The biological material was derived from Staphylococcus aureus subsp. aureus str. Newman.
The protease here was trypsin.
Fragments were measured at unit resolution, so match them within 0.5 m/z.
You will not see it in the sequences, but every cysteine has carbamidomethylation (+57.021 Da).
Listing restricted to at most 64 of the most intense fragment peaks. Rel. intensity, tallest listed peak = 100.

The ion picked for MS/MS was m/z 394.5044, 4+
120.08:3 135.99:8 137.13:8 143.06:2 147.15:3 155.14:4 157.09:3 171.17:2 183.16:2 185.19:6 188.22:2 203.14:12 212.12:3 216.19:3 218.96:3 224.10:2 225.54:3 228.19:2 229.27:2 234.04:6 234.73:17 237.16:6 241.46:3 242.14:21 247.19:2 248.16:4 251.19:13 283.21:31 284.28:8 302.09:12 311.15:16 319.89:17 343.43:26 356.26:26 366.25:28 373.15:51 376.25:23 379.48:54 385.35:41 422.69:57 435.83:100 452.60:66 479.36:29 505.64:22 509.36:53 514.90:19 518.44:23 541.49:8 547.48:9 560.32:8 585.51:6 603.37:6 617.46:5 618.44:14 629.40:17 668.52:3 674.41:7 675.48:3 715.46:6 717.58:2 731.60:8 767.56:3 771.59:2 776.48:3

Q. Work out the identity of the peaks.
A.
- y1, 155.14
- y2, 212.12
- y3, 311.15
- y7++, 373.15
- y8++, 422.69
- y9++, 479.36
- y9+++, 319.89
- y10++, 514.90
- b5, 547.48
- b6, 618.44
- b7, 731.60
- b7++, 366.25
- y1-H2O, 137.13
- b10-H2O++, 518.44

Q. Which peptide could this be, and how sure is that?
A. {"TK[+8.0142]PIVAIVGR[+10.0083]PNVGK[+8.0142]": "secure, 99%"}

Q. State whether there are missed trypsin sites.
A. No site was missed.

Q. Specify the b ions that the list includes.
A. b5, b6 and b7.